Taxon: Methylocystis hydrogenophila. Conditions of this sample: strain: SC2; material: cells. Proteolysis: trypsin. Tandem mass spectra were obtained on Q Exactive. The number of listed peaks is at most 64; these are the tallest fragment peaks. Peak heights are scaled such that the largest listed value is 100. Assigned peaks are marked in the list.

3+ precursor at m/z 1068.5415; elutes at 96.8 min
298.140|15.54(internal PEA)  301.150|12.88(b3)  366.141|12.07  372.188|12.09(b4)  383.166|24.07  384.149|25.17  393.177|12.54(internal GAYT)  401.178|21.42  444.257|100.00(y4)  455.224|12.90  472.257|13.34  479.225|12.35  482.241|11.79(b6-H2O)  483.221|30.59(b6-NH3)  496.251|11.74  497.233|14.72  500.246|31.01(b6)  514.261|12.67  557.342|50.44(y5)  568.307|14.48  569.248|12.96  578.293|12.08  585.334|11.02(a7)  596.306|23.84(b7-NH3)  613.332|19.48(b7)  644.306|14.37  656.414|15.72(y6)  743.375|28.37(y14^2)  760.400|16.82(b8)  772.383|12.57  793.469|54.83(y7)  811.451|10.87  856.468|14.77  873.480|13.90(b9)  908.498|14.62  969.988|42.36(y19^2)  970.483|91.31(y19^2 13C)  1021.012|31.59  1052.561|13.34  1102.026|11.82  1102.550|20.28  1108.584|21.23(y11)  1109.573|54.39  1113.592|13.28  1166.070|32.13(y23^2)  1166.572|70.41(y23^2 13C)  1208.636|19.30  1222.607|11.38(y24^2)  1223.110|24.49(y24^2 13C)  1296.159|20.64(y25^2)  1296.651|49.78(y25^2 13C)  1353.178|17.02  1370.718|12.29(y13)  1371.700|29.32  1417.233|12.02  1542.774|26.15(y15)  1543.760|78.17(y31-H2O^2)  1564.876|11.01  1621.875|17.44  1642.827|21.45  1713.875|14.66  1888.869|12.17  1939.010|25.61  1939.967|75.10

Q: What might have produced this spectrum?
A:
1. VSNAGAIFIGAYTPEAVGDYVGGSNHVLPTAR (very strong)